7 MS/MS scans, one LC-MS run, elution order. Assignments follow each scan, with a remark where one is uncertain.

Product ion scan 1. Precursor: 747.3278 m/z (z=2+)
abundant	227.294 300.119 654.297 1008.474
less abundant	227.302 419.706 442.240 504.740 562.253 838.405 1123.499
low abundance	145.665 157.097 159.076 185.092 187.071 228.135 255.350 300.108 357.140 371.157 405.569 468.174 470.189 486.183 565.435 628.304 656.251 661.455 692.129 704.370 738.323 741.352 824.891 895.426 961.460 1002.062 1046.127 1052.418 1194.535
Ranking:
1. GEP[Oxidation]ADP[Oxidation]GPP[Oxidation]GEP[Oxidation]GPR, probability 0.70
2. another sequence or form, probability 0.30
Neutral mass: 1492.641 Da
What each peak is: 442.240 y4, 628.304 y6, 741.352 y7, 838.405 y8, 419.706 y8 2+, 895.426 y9, 1008.474 y10, 504.740 y10 2+, 1123.499 y11, 562.253 y11 2+, 1194.535 y12, 654.297 y13 2+, 187.071 b2, 300.119 b3, 371.157 b4, 486.183 b5, 656.251 b7, 1052.418 b11, 468.174 b5-H2O, 159.076 a2, 738.323 precursor-H2O 2+, 157.097 P[Oxidation]A-CO internal, 185.092 P[Oxidation]A internal, 357.140 ADP[Oxidation]G internal, 470.189 P[Oxidation]ADP[Oxidation]G internal

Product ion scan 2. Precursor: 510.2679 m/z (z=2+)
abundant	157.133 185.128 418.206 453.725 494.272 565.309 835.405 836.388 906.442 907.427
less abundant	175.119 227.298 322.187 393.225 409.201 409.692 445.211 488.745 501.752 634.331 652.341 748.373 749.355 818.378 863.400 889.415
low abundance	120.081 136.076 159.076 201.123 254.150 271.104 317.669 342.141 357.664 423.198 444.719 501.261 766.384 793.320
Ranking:
1. IAS[Dehydrated]NSATAFR, probability 0.85
2. another sequence or form, probability 0.15
Elemental formula: C44H70N14O14
Calculated mass: 1018.5196 Da
Mass error: +1.6 ppm
Share of listed intensity explained: 73%
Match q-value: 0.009
Protein match: Collagen alpha-3(VI) chain (COL6A3, P12111)
Species: Homo sapiens
Neutral mass: 1018.521 Da
What each peak is: 175.119 y1, 322.187 y2, 393.225 y3, 494.272 y4, 565.309 y5, 652.341 y6, 766.384 y7, 835.405 y8, 418.206 y8 2+, 906.442 y9, 453.725 y9 2+, 185.128 b2, 254.150 b3, 634.331 y6-H2O, 317.669 y6-H2O 2+, 748.373 y7-H2O, 749.355 y7-NH3, 818.378 y8-NH3, 409.201 y8-H2O 2+, 409.692 y8-NH3 2+, 889.415 y9-NH3, 444.719 y9-H2O 2+, 445.211 y9-NH3 2+, 157.133 a2, 501.261 precursor-H2O 2+, 501.752 precursor-NH3 2+, 159.076 SA internal, 271.104 S[Dehydrated]NS internal, 342.141 AS[Dehydrated]NS internal, 120.081 imm. F

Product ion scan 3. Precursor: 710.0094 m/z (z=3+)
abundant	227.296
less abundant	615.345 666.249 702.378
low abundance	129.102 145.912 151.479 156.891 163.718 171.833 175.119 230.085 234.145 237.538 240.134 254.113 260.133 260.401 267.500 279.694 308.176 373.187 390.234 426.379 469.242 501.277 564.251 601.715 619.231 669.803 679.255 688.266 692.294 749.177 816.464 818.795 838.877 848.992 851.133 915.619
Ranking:
1. KQPSSPSGEGDGGELSPQGVSK, probability 0.60
2. another sequence or form, probability 0.40
Neutral mass: 2127.006 Da
What each peak is: 234.145 y2, 390.234 y4, 615.345 y6, 308.176 y6 2+, 702.378 y7, 564.251 b12 2+, 129.102 y1-H2O, 240.134 b2-NH3, 469.242 PQGVS internal

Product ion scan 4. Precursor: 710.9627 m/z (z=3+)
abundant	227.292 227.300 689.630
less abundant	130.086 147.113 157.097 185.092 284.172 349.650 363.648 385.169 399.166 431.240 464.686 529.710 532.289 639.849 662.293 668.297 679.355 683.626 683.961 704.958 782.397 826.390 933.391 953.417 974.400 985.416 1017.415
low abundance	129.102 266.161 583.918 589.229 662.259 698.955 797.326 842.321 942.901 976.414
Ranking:
1. PSQM[Oxidation]EHAMETM[Dioxidation]MFTFHK, probability 0.45
2. PSQM[Oxidation]EHAMETMM[Dioxidation]FTFHK, probability 0.30
3. PSQM[Oxidation]EHAM[Dioxidation]ETMMFTFHK, probability 0.10
Positional isomers that this scan does not fully resolve.
Protein match: Protein S100-A10 (S100A10, P60903)
Species: Homo sapiens
Neutral mass: 2129.866 Da
What each peak is under the best match: 147.113 y1, 284.172 y2, 431.240 y3, 532.289 y4, 679.355 y5, 1017.415 y16 2+, 185.092 b2, 589.229 b5, 363.648 b6 2+, 797.326 b7, 399.166 b7 2+, 464.686 b8 2+, 129.102 y1-H2O, 130.086 y1-NH3, 266.161 y2-H2O, 985.416 y16-CH4SO 2+, 662.293 b6-CH4SO, 157.097 a2, 689.630 precursor-CH4SO 3+, 704.958 precursor-H2O 3+

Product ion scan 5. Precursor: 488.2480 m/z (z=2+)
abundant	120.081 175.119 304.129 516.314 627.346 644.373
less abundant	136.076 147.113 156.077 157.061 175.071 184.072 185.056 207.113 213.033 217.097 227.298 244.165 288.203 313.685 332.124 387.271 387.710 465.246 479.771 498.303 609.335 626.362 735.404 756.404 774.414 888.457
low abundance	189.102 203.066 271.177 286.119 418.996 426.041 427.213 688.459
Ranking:
1. D[Dehydrated]SFQEVLR, probability 0.25
2. DSFQE[Dehydrated]VLR, probability 0.25
3. DS[Dehydrated]FQEVLR, probability 0.20
4. another sequence or form, probability 0.30
Positional isomers that this scan does not fully resolve.
Neutral mass: 974.481 Da
What each peak is under the best match: 175.119 y1, 288.203 y2, 387.271 y3, 516.314 y4, 644.373 y5, 185.056 b2, 332.124 b3, 271.177 y2-NH3, 498.303 y4-H2O, 626.362 y5-H2O, 627.346 y5-NH3, 313.685 y5-H2O 2+, 774.414 y6-NH3, 387.710 y6-NH3 2+, 157.061 a2, 304.129 a3, 120.081 imm. F

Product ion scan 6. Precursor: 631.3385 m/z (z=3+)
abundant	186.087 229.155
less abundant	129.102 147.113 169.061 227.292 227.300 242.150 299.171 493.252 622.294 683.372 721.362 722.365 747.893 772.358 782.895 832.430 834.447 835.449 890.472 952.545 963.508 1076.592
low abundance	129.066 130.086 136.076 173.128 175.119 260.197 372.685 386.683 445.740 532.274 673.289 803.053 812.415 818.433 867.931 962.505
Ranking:
1. KSPSDVKPLPSPDTDVPL, probability 0.60
2. another sequence or form, probability 0.40
Neutral mass: 1890.994 Da
What each peak is: 229.155 y2, 952.545 b9, 782.895 b15 2+, 832.430 b16 2+

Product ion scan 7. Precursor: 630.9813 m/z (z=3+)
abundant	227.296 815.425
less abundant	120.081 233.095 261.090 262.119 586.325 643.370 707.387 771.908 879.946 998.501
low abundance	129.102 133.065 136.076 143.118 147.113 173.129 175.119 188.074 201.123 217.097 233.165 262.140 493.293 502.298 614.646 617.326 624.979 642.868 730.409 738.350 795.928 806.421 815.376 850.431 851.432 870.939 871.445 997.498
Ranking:
1. MESEELADRVLDVVER picked at isotope +1, probability 0.99
Elemental formula: C78H132N22O30S
Calculated mass: 1888.9200 Da
Share of listed intensity explained: 55%
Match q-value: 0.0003
Protein match: Ectonucleoside triphosphate diphosphohydrolase 1 (ENTPD1, P49961)
Species: Homo sapiens
Neutral mass: 1889.922 Da (M+1 peak)
What each peak is: 175.119 y1, 502.298 y4, 617.326 y5, 730.409 y6, 493.293 y8 2+, 586.325 y10 2+, 642.868 y11 2+, 707.387 y12 2+, 771.908 y13 2+, 815.425 y14 2+, 879.946 y15 2+, 261.090 b2, 806.421 y14-H2O 2+, 870.939 y15-H2O 2+, 233.095 a2, 643.370 y11 2+ 13C, 871.445 y15-H2O 2+ 13C

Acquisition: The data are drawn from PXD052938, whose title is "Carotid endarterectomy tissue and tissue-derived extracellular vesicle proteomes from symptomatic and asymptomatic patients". Origin (species): Homo sapiens. Digestion of the proteins employed trypsin. Recorded with HCD fragmentation (instrument: Orbitrap Exploris 480).